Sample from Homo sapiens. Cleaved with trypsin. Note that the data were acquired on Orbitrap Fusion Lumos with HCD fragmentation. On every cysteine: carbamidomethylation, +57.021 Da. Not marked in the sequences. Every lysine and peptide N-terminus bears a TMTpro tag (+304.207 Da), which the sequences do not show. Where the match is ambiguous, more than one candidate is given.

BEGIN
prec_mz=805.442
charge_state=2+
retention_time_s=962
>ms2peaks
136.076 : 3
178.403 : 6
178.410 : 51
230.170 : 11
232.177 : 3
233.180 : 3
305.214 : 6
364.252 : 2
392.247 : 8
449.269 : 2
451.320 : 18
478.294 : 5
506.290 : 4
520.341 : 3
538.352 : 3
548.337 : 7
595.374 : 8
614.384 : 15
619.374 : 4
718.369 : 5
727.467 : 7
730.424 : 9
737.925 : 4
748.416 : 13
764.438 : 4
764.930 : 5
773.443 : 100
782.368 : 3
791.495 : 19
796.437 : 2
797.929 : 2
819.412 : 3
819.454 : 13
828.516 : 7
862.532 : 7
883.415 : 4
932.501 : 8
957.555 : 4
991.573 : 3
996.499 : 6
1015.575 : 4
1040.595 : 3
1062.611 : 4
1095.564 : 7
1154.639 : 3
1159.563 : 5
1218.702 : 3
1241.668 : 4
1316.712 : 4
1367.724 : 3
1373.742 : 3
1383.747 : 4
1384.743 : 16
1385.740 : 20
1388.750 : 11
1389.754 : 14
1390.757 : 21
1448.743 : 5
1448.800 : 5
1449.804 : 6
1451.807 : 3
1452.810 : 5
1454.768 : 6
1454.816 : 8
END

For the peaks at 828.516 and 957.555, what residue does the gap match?
The gap is 129.039, which matches glutamate (E), residue mass 129.043.

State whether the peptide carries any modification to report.
Yes, record oxidation on M3.

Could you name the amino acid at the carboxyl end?
Residue: lysine (K).

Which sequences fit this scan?
SNM[+15.9949]ETLYK (0.99)

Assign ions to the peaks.
prec-CH4SO^2 at 773.443, y1 at 451.320, y2 at 614.384, b1 at 392.247, b6-CH4SO at 932.501, b7-CH4SO at 1095.564, y4 at 828.516, y3 at 727.467, intact tag at 305.214, b6 at 996.499, a2 at 478.294, b7 at 1159.563, b4-CH4SO at 718.369, y5 at 957.555, b5 at 883.415, b2 at 506.290, y7-CH4SO at 1154.639, b5-CH4SO at 819.412, y6-CH4SO at 1040.595, Imm-Y at 136.076, b4 at 782.368, prec-H2O^2 at 796.437, a1 at 364.252